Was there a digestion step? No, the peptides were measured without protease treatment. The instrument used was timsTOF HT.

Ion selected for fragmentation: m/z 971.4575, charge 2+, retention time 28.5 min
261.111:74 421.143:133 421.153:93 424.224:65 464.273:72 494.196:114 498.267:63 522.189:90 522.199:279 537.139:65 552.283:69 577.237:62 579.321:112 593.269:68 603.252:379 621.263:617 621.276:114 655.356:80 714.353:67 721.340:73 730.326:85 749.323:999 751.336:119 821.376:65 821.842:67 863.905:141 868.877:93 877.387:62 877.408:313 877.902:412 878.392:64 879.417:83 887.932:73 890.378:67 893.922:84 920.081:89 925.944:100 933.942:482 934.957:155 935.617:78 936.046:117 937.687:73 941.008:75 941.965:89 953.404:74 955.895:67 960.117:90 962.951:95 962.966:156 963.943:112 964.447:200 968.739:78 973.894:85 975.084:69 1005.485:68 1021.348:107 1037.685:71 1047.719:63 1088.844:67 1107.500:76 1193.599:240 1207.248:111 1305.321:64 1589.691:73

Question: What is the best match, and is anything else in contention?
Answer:
- [Gln->pyro-Glu]-QGHDTVQPNFQQDKFLG, firm, 99%

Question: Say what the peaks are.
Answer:
| m/z | ion |
|---|---|
| 421.143 | b4 |
| 522.199 | b5 |
| 579.321 | y5 |
| 593.269 | a6 |
| 603.252 | b6-H2O |
| 621.263 | b6 |
| 749.323 | b7 |
| 868.877 | b15-NH3 2+ |
| 877.408 | b15 2+ |
| 877.902 | b15 2+ iso1 |
| 933.942 | b16 2+ |
| 962.951 | precursor-NH3 2+ |
| 1107.500 | b10 |
| 1193.599 | y10 |
| 1589.691 | b14-NH3 |

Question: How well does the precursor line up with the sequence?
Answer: The deviation from the calculated m/z of 971.4581 is -0.6 ppm.

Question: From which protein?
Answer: Prostaglandin-H2 D-isomerase (Ptgds, O09114), residues 25 to 41.

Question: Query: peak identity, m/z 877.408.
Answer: m/z 877.408 represents b15 2+, namely the first 15 residues (QGHDTVQPNFQQDKF), charge 2+.

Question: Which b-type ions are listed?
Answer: b4, b5, b6, b7, b10, b15 and b16.